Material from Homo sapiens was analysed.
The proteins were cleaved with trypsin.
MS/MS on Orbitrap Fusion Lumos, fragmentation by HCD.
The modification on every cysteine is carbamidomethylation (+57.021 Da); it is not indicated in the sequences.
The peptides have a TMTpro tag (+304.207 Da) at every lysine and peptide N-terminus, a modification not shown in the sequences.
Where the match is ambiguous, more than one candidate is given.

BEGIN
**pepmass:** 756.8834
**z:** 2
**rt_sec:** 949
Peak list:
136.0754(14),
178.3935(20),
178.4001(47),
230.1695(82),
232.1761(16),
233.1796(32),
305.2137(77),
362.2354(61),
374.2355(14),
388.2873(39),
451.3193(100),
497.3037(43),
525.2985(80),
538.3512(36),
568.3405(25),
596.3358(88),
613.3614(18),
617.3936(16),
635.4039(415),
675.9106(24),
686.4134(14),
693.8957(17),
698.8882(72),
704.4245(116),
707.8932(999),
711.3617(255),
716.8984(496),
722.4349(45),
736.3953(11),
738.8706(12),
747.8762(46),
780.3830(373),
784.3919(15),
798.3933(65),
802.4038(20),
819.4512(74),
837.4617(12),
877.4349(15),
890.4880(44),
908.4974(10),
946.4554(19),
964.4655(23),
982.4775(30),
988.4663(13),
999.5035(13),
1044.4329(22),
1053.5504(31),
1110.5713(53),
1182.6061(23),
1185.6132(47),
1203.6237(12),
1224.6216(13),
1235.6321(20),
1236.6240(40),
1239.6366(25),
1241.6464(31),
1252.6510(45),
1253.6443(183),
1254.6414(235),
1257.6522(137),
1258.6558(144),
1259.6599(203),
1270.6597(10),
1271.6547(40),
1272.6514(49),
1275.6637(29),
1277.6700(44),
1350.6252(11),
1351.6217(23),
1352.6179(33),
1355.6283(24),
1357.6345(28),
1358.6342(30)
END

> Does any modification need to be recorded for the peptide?
Modified: yes (phosphorylation on S5).

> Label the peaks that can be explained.
136.0754 (imm(Y)), 305.2137 (tag ion), 362.2354 (b1), 451.3193 (y1), 497.3037 (a2), 525.2985 (b2), 538.3512 (y2), 568.3405 (a3), 596.3358 (b3), 617.3936 (y3-H2O), 635.4039 (y3), 704.4245 (y4-H3PO4), 707.8932 (parent-H3PO4++), 711.3617 (b4), 747.8762 (parent-H2O++), 780.3830 (b5-H3PO4), 784.3919 (y4-H2O), 802.4038 (y4), 819.4512 (y5-H3PO4), 877.4349 (b6-H3PO4), 890.4880 (y6-H3PO4), 964.4655 (b7-H3PO4), 988.4663 (y6), 1044.4329 (b7-H2O), 1053.5504 (y7-H3PO4)

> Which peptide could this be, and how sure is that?
GYADS[+79.9663]PSK
Probability correct: 99%
Other possibilities: nothing close

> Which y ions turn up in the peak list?
y1, y2, y3, y4 and y6.